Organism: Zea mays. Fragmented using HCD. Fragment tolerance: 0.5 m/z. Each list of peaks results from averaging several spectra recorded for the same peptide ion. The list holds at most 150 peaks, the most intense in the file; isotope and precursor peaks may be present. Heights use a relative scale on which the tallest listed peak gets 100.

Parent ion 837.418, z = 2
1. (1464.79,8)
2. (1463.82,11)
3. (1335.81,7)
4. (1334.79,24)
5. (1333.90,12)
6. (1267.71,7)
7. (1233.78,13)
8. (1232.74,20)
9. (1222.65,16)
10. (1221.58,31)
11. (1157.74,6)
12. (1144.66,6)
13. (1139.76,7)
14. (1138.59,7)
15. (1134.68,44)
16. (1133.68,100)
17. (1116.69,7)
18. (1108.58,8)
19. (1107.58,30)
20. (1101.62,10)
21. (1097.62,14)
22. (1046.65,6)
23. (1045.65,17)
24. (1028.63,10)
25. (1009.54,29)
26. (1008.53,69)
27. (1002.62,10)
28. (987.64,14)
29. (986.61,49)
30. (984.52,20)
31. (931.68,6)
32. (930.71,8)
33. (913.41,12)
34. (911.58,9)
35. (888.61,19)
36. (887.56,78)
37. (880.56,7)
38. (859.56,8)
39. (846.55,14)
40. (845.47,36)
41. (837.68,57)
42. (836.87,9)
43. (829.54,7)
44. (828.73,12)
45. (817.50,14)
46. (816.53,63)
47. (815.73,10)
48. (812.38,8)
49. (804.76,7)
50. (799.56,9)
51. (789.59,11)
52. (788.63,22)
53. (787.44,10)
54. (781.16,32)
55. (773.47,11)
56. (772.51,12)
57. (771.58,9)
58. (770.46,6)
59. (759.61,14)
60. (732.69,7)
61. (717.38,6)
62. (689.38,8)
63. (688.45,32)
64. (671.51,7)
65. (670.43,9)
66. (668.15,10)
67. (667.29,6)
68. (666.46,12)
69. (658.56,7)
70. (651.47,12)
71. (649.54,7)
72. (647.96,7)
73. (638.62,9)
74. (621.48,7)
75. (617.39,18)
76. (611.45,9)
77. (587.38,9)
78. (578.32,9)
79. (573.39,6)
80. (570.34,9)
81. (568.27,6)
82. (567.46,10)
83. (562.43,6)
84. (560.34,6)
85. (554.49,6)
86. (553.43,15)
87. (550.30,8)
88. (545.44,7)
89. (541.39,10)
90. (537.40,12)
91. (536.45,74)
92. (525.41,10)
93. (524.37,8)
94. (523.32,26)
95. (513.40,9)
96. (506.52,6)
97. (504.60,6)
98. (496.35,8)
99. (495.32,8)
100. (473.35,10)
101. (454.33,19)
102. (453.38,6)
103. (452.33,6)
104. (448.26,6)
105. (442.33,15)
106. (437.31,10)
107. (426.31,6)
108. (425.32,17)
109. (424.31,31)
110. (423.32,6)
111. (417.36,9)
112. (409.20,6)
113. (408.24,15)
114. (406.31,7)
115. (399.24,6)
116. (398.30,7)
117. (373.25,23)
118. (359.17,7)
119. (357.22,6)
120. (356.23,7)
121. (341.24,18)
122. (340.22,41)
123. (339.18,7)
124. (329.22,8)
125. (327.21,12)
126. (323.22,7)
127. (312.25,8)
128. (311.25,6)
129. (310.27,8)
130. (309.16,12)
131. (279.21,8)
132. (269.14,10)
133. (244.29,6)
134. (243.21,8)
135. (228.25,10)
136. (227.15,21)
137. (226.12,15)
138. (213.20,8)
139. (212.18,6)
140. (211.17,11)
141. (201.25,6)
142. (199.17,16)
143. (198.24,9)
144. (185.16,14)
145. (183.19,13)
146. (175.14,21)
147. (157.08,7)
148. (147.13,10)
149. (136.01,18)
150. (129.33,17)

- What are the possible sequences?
  LPELNVYGHDYPTR [99%]

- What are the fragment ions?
  136.01 → imm Y
157.08 → y1-H2O
175.14 → y1
183.19 → a2
211.17 → b2
312.25 → a3
323.22 → b3-NH3
340.22 → b3
356.23 → y3-NH3
373.25 → y3
423.32 → y7++
453.38 → b4
536.45 → y4
537.40 → y4 isotope
550.30 → b5-NH3
567.46 → b5
611.45 → y10++
649.54 → b6-NH3
651.47 → y5 or b11++
666.46 → b6
667.29 → b6 isotope
770.46 → y6-H2O
781.16 → y13++
828.73 → prec-H2O++
829.54 → b7
845.47 → y7
846.55 → y7 isotope
1008.53 → y8
1009.54 → y8 isotope
1107.58 → y9
1108.58 → y9 isotope
1138.59 → b10
1221.58 → y10
1222.65 → y10 isotope
1334.79 → y11
1335.81 → y11 isotope
1463.82 → y12
1464.79 → y12 isotope

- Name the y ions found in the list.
  y1, y3, y4, y7, y8, y9, y10, y11, y12 and y13.

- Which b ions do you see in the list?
  b2, b3, b4, b5, b6, b7 and b10.